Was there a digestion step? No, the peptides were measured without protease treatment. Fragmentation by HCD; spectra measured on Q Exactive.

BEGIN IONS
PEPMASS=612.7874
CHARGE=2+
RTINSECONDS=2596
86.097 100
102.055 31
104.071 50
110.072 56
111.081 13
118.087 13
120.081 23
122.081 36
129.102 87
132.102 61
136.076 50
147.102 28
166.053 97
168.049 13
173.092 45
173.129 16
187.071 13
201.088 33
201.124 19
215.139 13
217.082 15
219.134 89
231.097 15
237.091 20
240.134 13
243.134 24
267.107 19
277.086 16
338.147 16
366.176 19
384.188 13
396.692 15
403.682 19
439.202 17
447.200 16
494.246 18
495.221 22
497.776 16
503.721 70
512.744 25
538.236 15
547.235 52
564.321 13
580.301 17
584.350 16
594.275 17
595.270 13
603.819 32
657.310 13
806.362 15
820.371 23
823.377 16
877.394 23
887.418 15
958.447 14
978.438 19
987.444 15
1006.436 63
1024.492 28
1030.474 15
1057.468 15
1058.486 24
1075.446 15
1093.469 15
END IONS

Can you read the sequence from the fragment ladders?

The precursor m/z of 612.7874 at charge 2+ translates to a neutral mass of 1223.560 Da.

Reading the y ions from the C-terminus, with water plus a proton (19.018) as the start:
y1 132.102: +113.084 = L/I
y2 219.134: +87.032 = S
y 887.418: +668.284 = a stretch that the mass alone does not identify
y 1024.492: +137.074 = H
MH+ minus the last y ion: 200.08 = a gap consistent with A + E, or C + P

b ladder as read from the N-terminus, with a proton (1.007) as the base:
b2 201.088: +200.081 = a gap consistent with A + E, or C + P
b3 338.147: +137.059 = H
b4 494.246: +156.099 = R
b5 657.310: +163.064 = Y
b6 820.371: +163.061 = Y
b7 877.394: +57.023 = G
b8 1006.436: +129.042 = E
b9 1093.469: +87.033 = S
The last b ion falls 113.09 short of MH+ minus water, which corresponds to L/I

Together the steps give [gap 200.081]HRYYGESL, with each open stretch written as its mass. Read L as L or I.

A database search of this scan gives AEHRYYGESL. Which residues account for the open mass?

The gap of 200.081 is AE, calculated 200.080.
The whole peptide comes to 1223.557 Da, against 1223.560 measured.

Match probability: 0.99
Fragment assignments: imm. L/I (86.10) | imm. E (102.06) | imm. H (110.07) | y1 (132.10) | imm. Y (136.08) | a2 (173.09) | int(GE) (187.07) | b2 (201.09) | y2-H2O (201.12) | int(ES) (217.08) | y2 (219.13) | int(EH) (267.11) | b3 (338.15) | b7++ (439.20) | b4 (494.25) | b8++ (503.72) | y8++ (512.74) | b9-H2O++ (538.24) | b9++ (547.24) | b5 (657.31) | b6 (820.37) | b7 (877.39) | y7 (887.42) | a8 (978.44) | b8 (1006.44) | y8 (1024.49) | b9-H2O (1075.45) | b9 (1093.47)